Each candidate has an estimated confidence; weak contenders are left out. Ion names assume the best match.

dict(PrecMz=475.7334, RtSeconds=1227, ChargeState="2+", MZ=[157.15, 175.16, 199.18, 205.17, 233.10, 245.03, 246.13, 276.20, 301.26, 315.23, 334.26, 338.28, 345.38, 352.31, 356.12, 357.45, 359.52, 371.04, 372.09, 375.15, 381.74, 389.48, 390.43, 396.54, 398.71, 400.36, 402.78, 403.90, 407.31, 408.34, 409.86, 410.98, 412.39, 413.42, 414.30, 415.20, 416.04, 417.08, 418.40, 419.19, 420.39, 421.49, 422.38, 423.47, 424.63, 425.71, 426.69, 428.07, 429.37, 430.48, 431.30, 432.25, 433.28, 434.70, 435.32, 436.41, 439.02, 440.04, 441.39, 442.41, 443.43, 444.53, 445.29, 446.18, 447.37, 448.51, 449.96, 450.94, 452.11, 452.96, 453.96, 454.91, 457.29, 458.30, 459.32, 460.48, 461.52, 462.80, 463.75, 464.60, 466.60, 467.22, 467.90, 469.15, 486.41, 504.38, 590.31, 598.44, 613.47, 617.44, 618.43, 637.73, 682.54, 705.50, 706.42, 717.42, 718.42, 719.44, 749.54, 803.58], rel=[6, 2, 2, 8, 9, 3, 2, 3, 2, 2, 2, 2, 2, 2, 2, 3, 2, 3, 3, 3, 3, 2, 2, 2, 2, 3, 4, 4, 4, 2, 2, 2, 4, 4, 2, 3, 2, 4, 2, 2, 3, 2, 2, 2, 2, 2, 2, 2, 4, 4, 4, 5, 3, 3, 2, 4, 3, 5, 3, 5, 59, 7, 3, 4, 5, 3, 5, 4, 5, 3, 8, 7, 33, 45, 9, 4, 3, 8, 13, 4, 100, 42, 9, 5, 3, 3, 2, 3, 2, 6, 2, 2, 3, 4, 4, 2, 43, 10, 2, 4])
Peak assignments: 205.17 a2; 233.10 b2; 276.20 y2; 429.37 b4-H2O; 447.37 b4; 466.60 precursor-H2O²⁺; 504.38 y4; 617.44 y5; 618.43 y5 M+1; 718.42 y6; 719.44 y6 M+1
Match: TMTLNNEK
Probability correct: 0.85
Molecular formula: C38H67N11O15S
Explained intensity: 29%
Bonds covered: 4 of 7
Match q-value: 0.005
Neutral mass: 949.452 Da

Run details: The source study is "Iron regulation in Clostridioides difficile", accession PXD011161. Material from Clostridioides difficile 050-P50-2011 was analysed. Sample details: material: cells (cytoplasmic proteome); genotype: wild type; treatment: low iron; dose: 0.2 µM iron; time: exponential growth phase; medium: Clostridium difficile minimal medium (CDMM). Digestion was done with trypsin. Fragmentation by CID; spectra measured on LTQ Orbitrap Elite. Fragment m/z values are accurate only to about 0.5.